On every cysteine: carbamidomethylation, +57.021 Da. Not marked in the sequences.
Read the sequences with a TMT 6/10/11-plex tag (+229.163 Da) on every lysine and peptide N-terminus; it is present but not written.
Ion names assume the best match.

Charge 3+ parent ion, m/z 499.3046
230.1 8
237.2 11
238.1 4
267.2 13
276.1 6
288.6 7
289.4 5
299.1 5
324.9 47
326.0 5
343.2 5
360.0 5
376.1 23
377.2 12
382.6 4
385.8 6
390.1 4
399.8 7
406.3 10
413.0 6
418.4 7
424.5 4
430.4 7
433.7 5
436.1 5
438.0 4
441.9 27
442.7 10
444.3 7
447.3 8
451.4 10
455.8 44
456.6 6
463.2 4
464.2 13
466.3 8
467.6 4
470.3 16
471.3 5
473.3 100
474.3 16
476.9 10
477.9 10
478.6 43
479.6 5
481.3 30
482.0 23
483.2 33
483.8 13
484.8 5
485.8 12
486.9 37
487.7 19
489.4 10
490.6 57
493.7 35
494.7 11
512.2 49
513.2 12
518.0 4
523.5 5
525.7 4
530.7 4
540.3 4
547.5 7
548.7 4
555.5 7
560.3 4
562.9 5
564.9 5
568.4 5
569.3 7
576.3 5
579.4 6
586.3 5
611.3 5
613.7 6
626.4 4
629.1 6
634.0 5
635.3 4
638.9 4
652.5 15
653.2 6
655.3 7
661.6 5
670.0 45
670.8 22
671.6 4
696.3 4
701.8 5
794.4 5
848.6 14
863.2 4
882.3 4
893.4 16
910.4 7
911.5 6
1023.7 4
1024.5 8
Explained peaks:
m/z 376.1: y1
m/z 473.3: y2
m/z 237.2: y2^2
m/z 586.3: y3
m/z 848.6: y5
m/z 267.2: b2^2
m/z 324.9: b3^2
m/z 406.3: b4^2
m/z 910.4: b5
m/z 455.8: b5^2
m/z 1023.7: b6
m/z 512.2: b6^2
m/z 493.7: p-H2O^3
m/z 474.3: y2 isotope
Match: FRDYVIPK
Reliability: 0.99
Next best: -
Elemental formula: C66[13C]8H116N14[15N]2O16 | Error: -3.0 ppm | Bonds covered: 6 of 7 | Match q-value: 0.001 | Neutral mass: 1494.892 Da | Order not shown by the fragments: F1-R2

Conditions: Species of origin: Rattus norvegicus. The sample: strain: Han Wistar (RjHan:WI); time: 12 weeks on diet; diet: CDAA and CSAA animals mixed in one TMT plex. The protein sample was treated with trypsin for digestion. Instrument = Orbitrap Fusion Lumos; fragmentation = CID. The fragment scans are low resolution (about ±0.5 m/z).